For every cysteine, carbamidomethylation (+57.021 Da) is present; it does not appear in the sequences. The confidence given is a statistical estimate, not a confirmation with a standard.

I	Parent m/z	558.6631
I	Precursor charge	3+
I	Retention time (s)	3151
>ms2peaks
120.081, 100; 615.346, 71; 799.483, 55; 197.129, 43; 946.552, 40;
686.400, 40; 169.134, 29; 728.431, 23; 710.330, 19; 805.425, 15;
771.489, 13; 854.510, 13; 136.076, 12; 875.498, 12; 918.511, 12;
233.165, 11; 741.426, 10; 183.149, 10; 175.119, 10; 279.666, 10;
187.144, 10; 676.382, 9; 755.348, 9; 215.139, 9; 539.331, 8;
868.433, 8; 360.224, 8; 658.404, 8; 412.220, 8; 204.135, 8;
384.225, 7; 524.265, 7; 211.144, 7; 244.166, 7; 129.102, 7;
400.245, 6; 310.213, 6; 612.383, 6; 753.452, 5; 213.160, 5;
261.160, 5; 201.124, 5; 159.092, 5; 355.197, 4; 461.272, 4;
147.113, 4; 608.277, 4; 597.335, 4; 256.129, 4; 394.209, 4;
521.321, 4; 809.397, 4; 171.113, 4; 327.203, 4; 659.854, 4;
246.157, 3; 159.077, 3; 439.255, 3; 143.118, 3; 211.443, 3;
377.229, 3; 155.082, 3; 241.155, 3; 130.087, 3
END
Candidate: RPIATFLFLGPTGVGK
How sure: confident, 99%
Formula: C80H128N20O19
Monoisotopic mass: 1672.9665 Da
Cleavages seen: 10 of 15
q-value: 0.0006
Order not shown by the fragments: R1-T5, G13-V14
Peak annotations: 120.081 imm. F | 129.102 y_1-H2O | 130.087 y_1-NH3 | 143.118 int. LG-CO | 147.113 y_1 | 155.082 int. GP | 159.077 int. TG | 171.113 int. LG | 175.119 b_3-H2O++ | 183.149 int. PI-CO | 204.135 y_2 | 211.144 int. PI | 256.129 int. GPT | 261.160 b_5-H2O++ | 279.666 y_6++ | 355.197 int. PTGV | 360.224 y_4 | 400.245 b_7++ | 412.220 int. PTGVG | 461.272 y_5 | 521.321 b_5-H2O | 539.331 b_5 | 597.335 y_7-H2O | 615.346 y_7 | 658.404 a_6 | 686.400 b_6 | 728.431 y_8 | 771.489 a_7 | 799.483 b_7 | 875.498 y_9 | 946.552 b_8

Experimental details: The origin of the sample is Cupriavidus necator H16. Sample details: strain: H16 (DSM 428); genome: GCA_000009285.2; material: whole cells; setting: chemostat steady state; medium: minimal medium, ammonium limitation (fructose carbon source); dilution rate: 0.25 per hour. Cleaved with trypsin. Precursors were fragmented using HCD; instrument: Q Exactive HF.